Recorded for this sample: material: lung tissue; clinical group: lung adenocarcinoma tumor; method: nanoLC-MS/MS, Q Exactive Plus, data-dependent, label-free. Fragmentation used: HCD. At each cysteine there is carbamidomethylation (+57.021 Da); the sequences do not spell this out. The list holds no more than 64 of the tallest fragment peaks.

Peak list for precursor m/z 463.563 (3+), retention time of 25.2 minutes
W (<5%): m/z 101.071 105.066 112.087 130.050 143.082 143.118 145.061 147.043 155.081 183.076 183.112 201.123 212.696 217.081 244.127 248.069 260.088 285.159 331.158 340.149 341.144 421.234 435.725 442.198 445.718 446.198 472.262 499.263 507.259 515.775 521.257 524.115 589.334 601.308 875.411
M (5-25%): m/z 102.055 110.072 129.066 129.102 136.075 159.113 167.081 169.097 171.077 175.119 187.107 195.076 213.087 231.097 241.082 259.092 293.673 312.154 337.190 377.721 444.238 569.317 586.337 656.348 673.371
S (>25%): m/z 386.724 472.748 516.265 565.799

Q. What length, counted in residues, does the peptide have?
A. The peptide is 13 residues long.

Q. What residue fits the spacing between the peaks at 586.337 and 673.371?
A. They sit 87.034 apart, and that matches serine (S) (residue mass 87.032).

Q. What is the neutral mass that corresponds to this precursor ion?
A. The expression (m/z − 1.00728) × 3 evaluates to 1387.667 Da.

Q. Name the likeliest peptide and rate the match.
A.
- EEVSGN(deam)VSPGTRR (near certain)

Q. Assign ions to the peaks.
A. 102.055 = a1, 112.087 = imm R-NH3, 145.061 = SG internal, 155.081 = PG internal, 159.113 = VS-CO internal, 169.097 = VS-H2O internal, 175.119 = y1, 187.107 = VS internal, 231.097 = a2, 241.082 = b2-H2O, 244.127 = VSG internal, 259.092 = b2, 260.088 = SGN(deam) internal, 285.159 = y5-NH3²⁺, 293.673 = y5²⁺, 337.190 = y6²⁺, 340.149 = b3-H2O, 377.721 = y7-H2O²⁺, 386.724 = y7²⁺, 435.725 = y8-NH3²⁺, 444.238 = y8²⁺, 472.262 = y4-NH3, 472.748 = y9²⁺, 507.259 = y10-H2O²⁺, 516.265 = y10²⁺, 565.799 = y11²⁺, 569.317 = y5-NH3, 586.337 = y5, 656.348 = y6-NH3, 673.371 = y6

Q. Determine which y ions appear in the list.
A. y1, y5, y6, y7, y8, y9, y10 and y11.

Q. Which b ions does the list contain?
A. b2.

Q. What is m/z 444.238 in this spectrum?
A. The peak at m/z 444.238 comes from y8²⁺, that is, the last 8 residues (NVSPGTRR), charge 2+.